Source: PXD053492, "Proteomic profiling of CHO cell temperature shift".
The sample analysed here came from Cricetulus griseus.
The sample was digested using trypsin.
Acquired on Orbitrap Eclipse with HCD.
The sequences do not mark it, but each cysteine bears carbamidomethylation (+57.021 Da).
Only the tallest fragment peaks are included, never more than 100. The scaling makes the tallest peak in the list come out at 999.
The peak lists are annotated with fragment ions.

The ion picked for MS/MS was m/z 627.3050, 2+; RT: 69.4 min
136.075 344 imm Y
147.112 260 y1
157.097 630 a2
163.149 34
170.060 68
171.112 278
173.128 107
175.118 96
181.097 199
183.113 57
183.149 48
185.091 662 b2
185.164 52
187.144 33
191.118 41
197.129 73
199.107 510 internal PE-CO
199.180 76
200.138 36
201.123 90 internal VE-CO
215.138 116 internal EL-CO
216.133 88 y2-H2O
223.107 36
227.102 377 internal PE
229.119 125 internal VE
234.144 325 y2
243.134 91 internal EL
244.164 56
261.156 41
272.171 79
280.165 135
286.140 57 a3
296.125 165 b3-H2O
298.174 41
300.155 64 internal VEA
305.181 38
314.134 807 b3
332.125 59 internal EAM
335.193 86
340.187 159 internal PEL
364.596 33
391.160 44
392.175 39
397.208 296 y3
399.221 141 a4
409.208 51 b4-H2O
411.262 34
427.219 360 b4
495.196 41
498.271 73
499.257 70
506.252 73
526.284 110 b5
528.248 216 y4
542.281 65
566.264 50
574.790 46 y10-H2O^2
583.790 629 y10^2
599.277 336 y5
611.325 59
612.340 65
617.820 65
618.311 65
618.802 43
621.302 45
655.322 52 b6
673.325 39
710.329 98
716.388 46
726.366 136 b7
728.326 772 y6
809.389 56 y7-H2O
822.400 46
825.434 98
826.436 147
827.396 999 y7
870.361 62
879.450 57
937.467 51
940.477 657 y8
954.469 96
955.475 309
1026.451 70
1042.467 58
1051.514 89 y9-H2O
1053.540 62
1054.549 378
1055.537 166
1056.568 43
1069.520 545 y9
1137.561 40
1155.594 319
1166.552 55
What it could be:
1. SPELVEAMYSK (confidence 0.99)
Chemical formula: C55H88N12O19S | Calculated monoisotopic mass: 1252.6009 Da | Intensity explained: 68% | Bond coverage: 10 of 10 | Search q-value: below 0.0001 | Precursor neutral mass: 1252.595 Da